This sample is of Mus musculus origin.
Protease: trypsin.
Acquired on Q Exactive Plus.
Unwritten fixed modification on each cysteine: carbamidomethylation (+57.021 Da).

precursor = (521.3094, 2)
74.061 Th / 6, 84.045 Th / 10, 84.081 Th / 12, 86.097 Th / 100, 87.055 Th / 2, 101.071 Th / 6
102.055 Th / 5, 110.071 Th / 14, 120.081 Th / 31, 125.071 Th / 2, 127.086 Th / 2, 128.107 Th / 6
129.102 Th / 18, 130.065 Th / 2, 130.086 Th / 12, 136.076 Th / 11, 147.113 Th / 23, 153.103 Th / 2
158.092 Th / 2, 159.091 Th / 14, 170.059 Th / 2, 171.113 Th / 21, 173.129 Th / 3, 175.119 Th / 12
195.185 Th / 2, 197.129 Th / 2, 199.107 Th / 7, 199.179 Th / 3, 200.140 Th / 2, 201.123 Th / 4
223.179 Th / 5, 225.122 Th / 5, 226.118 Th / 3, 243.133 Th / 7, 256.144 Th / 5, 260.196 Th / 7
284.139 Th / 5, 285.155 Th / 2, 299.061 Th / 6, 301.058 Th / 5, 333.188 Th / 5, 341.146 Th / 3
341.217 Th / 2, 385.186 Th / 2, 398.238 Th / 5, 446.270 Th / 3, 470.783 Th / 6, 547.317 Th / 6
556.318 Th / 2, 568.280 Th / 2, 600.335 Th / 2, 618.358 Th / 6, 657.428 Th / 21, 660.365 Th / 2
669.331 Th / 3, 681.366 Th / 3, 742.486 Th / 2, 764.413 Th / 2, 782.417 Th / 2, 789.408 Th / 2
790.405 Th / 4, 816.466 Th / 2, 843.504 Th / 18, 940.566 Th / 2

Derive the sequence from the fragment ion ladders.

The precursor's neutral mass is 1040.604 Da, given m/z 521.3094 and charge 2+.

y series read C-terminus first; origin at water plus a proton (19.018):
y1 147.113: +128.095 = K
y2 260.196: +113.083 = L/I
y(n) 657.428: +397.232 = a gap, not read here
y(n) 843.504: +186.076 = W
y(n) 940.566: +97.062 = P
What remains between the final y ion and the whole peptide (MH+)? 101.05 = T

b fragments, read from the N-terminus, starting with one proton (1.007):
b2 199.107: +198.100 = possibly P + T (order not shown)
b3 385.186: +186.079 = W
b(n) 669.331: +284.145 = possibly F + H, or Q + R (order not shown)
b(n) 782.417: +113.086 = L/I
What remains between the final b ion and the whole peptide (MH+, less water)? 241.18 = possibly K + L/I (order not shown)

That gives TPW(284.145 Da)LLK; these steps do not settle the rest. Leu and Ile weigh the same, so both are written L.

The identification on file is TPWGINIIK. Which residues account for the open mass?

284.145 Da is GIN, whose residues add up to 284.148.
The whole peptide comes to 1040.602 Da, against 1040.604 measured.

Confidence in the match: 0.99
Interpreted peaks:
  147.11 y1
  260.20 y2
  657.43 y6
  843.50 y7
  940.57 y8
  470.78 y8++
  199.11 b2
  385.19 b3
  669.33 b6
  782.42 b7
  129.10 y1-H2O
  130.09 y1-NH3
  764.41 b7-H2O
  74.06 a1
  171.11 a2
  256.14 internal PW-CO
  284.14 internal PW
  285.16 internal GIN
  341.22 internal INI
  398.24 internal GINI
  681.37 internal PWGINI
  84.08 imm. K-NH3
  86.10 imm. L/I
  87.06 imm. N
  159.09 imm. W